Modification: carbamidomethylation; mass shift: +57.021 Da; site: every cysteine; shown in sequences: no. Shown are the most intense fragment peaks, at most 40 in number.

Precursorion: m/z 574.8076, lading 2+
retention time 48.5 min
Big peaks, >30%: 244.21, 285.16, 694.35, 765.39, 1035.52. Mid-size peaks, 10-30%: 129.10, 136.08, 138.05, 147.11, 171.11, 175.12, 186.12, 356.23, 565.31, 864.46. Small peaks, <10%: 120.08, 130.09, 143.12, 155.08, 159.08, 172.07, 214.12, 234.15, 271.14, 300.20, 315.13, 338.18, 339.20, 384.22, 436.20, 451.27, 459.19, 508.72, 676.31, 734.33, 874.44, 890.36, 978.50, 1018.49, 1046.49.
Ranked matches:
1) LGNVAENIYR (near certain, 99%)
Mass error: +1.8 ppm
Explained intensity: 68%
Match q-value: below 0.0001
From protein: HEAT repeat domain containing protein (EHI_151640, C4LSK5)
Location: 1006-1015
Species: Entamoeba histolytica
Measured neutral mass: 1147.601 Da
Order not fixed by the main ion series: none
Assignments: 136.08 imm Y, 143.12 a2, 171.11 b2, 172.07 GN internal, 175.12 y1, 186.12 NV-28 internal, 214.12 NV internal, 271.14 GNV internal, 285.16 b3, 315.13 AEN internal, 338.18 y2, 356.23 a4, 384.22 b4, 451.27 y3, 565.31 y4, 694.35 y5, 765.39 y6, 864.46 y7, 978.50 y8, 1018.49 y9-17, 1035.52 y9

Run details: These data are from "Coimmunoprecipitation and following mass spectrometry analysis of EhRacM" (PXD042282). This one is from Entamoeba histolytica HM-1:IMSS. Conditions of this sample: strain: HM-1:IMSS; material: trophozoites; genotype: HA-EhRacM overexpression; treatment: DSP crosslinking; medium: BIS medium; extract: anti-HA co-immunoprecipitation eluate. The proteins had been digested by trypsin. Data were collected on Orbitrap Fusion Lumos.